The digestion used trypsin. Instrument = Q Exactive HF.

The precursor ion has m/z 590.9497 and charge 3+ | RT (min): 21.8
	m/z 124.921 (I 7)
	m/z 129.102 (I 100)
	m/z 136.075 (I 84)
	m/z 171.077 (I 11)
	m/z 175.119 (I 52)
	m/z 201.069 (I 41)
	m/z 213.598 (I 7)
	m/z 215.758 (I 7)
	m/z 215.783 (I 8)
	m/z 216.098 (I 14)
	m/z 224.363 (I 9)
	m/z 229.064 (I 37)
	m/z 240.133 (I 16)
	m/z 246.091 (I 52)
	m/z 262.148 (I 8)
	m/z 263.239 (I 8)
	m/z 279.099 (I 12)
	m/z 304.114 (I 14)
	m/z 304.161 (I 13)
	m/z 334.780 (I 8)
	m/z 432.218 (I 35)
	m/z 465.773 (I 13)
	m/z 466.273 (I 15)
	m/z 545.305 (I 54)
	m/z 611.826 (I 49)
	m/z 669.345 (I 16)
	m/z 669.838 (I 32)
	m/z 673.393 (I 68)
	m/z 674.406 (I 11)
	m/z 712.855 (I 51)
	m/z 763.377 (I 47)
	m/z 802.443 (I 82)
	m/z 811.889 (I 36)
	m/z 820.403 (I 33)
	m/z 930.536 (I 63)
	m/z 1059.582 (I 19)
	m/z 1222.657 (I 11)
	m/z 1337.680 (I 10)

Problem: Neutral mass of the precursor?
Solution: It comes to 1769.827 Da, via (m/z − 1.00728) × 3.

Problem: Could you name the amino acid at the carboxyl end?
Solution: Arginine (R).

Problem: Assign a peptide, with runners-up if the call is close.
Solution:
#1 MNTSDYEKEKLQER	99%

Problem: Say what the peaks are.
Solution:
ion	m/z
imm Y	136.08
y1+	175.12
int NT	216.10
b2-NH3+	229.06
b2+	246.09
int DY	279.10
int TSD	304.11
y2+	304.16
y3+	432.22
y7++	465.77
y7++ isotope	466.27
y4+	545.31
y9++	611.83
y10++	669.35
y5+	673.39
y11++	712.86
y12++	763.38
y6+	802.44
y13-NH3++	811.89
y13++	820.40
y7+	930.54
y8+	1059.58
y9+	1222.66
y10+	1337.68

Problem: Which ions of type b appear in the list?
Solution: b2.

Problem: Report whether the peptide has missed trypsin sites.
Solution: 2 (after K8 and K10).